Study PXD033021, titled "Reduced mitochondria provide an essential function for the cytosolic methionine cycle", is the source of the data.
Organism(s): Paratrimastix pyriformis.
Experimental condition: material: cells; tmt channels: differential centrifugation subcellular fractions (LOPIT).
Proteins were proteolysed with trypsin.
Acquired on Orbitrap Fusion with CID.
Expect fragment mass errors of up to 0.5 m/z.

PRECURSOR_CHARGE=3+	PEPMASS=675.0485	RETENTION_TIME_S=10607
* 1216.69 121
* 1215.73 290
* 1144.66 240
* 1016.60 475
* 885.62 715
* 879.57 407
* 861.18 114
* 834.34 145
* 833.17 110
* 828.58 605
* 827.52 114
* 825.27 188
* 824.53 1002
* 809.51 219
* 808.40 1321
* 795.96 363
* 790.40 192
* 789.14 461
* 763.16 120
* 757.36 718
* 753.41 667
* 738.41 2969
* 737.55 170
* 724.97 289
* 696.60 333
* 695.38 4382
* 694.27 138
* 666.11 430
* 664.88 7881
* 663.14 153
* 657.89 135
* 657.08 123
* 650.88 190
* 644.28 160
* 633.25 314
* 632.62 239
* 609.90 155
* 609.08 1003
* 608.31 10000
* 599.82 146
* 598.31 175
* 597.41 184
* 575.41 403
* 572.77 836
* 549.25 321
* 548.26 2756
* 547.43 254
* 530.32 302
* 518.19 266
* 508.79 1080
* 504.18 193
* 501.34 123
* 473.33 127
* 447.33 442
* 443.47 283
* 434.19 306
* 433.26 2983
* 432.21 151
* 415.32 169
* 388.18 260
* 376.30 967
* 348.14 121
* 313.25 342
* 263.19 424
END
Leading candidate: [TMT6plex]-VSDLIAGMQAIFDGK[TMT6plex] (secure)
Modifications: a TMT 6/10/11-plex tag on the N-terminus and a TMT 6/10/11-plex tag on K15
Molecular formula: C85[13C]8H153N19[15N]2O26S
Monoisotopic mass: 2022.1225 Da
Bonds covered: 10 of 14
From protein: DNA double-strand break repair Rad50 ATPase (PAPYR_5885, A0ABQ8UKV2)
Species: Paratrimastix pyriformis
Precursor neutral mass: 2022.124 Da
Residues whose order the peaks leave open: V1-I5
Assigned peaks: y1 +K[TMT6plex] 376.30 | y2 +G 433.26 | y3 +D 548.26 | y4 +F 695.38 | y5 +I 808.40 | y6 +A 879.57 | b5 757.36 | b6 +A 828.58 | b7 +G 885.62 | b7++ 443.47 | b8 +M 1016.60 | b8++ 508.79 | b9 +Q 1144.66 | b9++ 572.77 | b10 +A 1215.73 | b10++ 608.31 | b11++ +I 664.88 | b14++ +FDG 824.53 | y3-H2O 530.32 | a2 388.18 | y2 isotope 434.19 | y3 isotope 549.25 | y5 isotope 809.51 | b10 isotope 1216.69